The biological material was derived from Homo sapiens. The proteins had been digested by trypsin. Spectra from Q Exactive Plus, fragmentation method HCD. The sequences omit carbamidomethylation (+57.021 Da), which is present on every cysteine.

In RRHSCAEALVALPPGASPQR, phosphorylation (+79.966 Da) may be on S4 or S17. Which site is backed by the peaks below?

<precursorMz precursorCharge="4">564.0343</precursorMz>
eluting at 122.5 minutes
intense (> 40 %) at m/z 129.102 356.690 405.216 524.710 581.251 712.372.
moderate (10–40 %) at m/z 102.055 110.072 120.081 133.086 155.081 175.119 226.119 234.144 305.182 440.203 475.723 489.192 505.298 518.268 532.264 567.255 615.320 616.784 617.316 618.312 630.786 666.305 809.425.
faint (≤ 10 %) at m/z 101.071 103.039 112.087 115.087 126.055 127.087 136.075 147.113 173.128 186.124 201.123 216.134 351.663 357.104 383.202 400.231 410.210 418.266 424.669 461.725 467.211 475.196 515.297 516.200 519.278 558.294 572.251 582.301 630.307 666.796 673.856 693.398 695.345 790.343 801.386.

It sits on S4: RRHS(+79.97)CAEALVALPPGASPQR. Agreement with y8++ at 405.216, b8++ at 524.710 and y7 at 712.372 is found for S4 but not for S17.

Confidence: near certain
Identified fragments: y1 at 175.119; y3 at 400.231; y5 at 558.294; y6 at 615.320; y7 at 712.372; y7++ at 356.690; y8 at 809.425; y8++ at 405.216; b6++ at 424.669; b7++ at 489.192; b8++ at 524.710; b9++ at 581.251; b10++ at 630.786; b11++ at 666.305; y3-NH3 at 383.202; y7-NH3 at 695.345; b7-H3PO4++ at 440.203; b8-H3PO4++ at 475.723; b8-NH3++ at 516.200; b9-H3PO4++ at 532.264; b9-H2O++ at 572.251; b11-H3PO4++ at 617.316; b12-H3PO4++ at 673.856; internal PG-CO at 127.087; internal PG at 155.081; internal PQ at 226.119; immonium Q at 101.071; immonium E at 102.055; immonium H at 110.072; immonium R-NH3 at 112.087